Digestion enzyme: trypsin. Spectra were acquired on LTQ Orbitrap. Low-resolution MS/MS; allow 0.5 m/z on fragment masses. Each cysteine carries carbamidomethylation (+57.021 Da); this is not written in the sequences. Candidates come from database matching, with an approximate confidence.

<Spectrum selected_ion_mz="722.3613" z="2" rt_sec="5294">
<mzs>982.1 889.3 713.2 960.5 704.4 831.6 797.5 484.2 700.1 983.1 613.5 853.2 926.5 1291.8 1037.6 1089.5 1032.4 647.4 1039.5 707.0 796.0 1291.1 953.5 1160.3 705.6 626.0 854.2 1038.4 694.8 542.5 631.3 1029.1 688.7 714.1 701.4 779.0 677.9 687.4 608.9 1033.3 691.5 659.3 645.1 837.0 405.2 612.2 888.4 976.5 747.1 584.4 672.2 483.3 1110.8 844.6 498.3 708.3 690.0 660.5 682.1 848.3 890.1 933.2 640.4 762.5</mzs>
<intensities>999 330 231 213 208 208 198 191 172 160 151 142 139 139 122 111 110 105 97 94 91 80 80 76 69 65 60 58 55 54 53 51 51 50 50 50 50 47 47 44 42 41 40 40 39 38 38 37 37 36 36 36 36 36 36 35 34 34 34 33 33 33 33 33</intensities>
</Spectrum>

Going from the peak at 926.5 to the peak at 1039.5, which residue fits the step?
The match is leucine or isoleucine (L/I): gap 113.0, residue mass 113.1.

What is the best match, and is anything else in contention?
GFEALEALEEAMK(+6)
Confidence in the match: 99%
Alternative assignments: -

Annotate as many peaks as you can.
b4 at 405.2 | y4 at 484.2 | y5 at 613.5 | b6 at 647.4 | y6-H2O at 708.3 | parent-H2O^2+ at 713.2 | y7 at 797.5 | b8 at 831.6 | y8 at 926.5 | b9 at 960.5 | y9 at 1039.5 | b10 at 1089.5 | b12 at 1291.8